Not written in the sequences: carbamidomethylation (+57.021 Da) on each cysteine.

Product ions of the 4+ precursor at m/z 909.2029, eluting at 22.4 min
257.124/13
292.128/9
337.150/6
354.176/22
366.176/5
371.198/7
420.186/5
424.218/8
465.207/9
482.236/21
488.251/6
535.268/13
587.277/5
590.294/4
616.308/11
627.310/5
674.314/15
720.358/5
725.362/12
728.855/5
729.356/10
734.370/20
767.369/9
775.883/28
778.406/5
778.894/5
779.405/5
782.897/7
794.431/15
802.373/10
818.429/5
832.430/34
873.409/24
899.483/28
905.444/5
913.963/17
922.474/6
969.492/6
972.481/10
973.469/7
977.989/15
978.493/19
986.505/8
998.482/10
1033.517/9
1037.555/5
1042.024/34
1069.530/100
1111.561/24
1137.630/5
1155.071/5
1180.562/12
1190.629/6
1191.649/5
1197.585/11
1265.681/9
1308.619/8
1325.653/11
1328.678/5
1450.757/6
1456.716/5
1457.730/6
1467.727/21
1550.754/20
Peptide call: LEQQQPHHIPTSAPVYQQPQQQPVAQSYGGYK picked at isotope +1 - 90%
PTMs: none; Matched intensity: 76%; Cleavages seen: 18 of 31; Organism: Homo sapiens; Observed mass: 3632.782 Da (M+1 peak)
Peaks accounted for:
1069.530: y10
832.430: b15²⁺
1042.024: b18²⁺
775.883: y14²⁺
1111.561: b9
873.409: y8
354.176: int. QQP
1467.727: b13
482.236: int. QQQP
1550.754: y14
734.370: b13²⁺
978.493: b17²⁺+i
913.963: b16²⁺
674.314: y6
977.989: b17²⁺
257.124: int. QQ
535.268: y10²⁺
725.362: b13-H2O²⁺
1180.562: y11-NH3
1325.653: y12
616.308: int. PVYQQ
1197.585: y11
802.373: y7
972.481: y9
998.482: b8
767.369: y14-NH3²⁺
292.128: int. YQ
1033.517: b18-NH3²⁺
1308.619: y12-NH3
424.218: y4
782.897: b14²⁺
488.251: int. PVYQ
627.310: b5
420.186: int. YQQ
587.277: y5
905.444: b16-NH3²⁺
590.294: y11-H2O²⁺

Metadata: In terms of species, the sample is from Homo sapiens. The sample: run type: fraction series; strain: Hep3B; material: cells; health: hepatocellular carcinoma; method: Q Exactive, data-dependent LC-MS/MS; fraction: fraction 4. Fragmentation method: HCD.